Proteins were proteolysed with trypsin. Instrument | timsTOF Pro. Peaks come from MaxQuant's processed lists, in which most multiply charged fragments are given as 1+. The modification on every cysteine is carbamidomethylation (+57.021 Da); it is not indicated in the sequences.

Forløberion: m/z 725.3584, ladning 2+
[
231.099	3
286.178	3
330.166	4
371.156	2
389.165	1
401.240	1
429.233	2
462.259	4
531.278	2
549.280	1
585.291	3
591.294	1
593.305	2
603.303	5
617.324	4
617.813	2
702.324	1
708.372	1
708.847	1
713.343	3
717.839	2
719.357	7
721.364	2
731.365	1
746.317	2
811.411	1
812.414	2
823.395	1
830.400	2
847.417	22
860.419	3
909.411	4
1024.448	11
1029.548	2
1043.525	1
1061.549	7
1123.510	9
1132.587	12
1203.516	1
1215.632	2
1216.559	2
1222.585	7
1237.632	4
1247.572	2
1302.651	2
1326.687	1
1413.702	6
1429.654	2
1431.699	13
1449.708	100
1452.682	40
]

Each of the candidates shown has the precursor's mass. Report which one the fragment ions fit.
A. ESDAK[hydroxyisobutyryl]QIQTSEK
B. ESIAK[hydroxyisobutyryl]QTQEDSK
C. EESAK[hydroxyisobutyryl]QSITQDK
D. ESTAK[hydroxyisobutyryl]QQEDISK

D. b and y ion matches: 1 for A, 3 for B, 0 for C and 12 for D.

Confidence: high
Peak labels:
371.156	b4-H2O
389.165	b4
462.259	y4
531.278	y8++
585.291	b5-H2O
591.294	y5
603.303	b5
617.324	y10++
702.324	y6-NH3
713.343	b6-H2O
719.357	y6
731.365	b6
830.400	y7-NH3
847.417	y7
1043.525	y8-H2O
1061.549	y8
1132.587	y9
1215.632	y10-H2O
1216.559	b10
1302.651	y11-H2O
1449.708	precursor